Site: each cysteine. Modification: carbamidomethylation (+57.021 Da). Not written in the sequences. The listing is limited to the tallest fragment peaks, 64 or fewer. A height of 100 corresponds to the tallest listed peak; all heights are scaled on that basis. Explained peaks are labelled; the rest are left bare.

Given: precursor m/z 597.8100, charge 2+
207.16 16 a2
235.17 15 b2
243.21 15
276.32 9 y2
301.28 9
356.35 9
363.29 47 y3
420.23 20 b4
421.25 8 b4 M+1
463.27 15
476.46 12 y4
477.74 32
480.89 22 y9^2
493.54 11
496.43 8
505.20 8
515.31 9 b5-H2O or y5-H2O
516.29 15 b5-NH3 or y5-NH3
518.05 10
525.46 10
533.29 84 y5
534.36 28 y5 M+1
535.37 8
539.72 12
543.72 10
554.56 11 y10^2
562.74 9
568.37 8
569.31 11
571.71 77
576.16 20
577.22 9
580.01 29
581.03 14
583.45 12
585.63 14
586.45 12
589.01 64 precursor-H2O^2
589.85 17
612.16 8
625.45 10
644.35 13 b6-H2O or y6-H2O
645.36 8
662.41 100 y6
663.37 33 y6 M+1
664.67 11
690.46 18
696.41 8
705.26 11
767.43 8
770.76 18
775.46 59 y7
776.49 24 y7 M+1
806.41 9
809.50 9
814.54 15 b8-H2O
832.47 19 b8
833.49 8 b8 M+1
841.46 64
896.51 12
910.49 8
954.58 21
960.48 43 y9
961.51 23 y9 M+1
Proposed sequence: SFGQIEGLSTR [almost certain]
Modifications: none
Elemental formula: C51H83N15O18
Precursor error: +1.2 ppm
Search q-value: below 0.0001
Neutral mass: 1193.605 Da
Residues the ladder does not order: G3-Q4, T10-R11

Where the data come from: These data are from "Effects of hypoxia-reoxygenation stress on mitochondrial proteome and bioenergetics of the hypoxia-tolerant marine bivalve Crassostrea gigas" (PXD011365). The specimen is from Magallana gigas. Conditions of this sample: material: gill mitochondria; extract: phosphoprotein-enriched mitochondrial proteins. The protease used was trypsin. Low-resolution MS/MS; allow 0.5 m/z on fragment masses.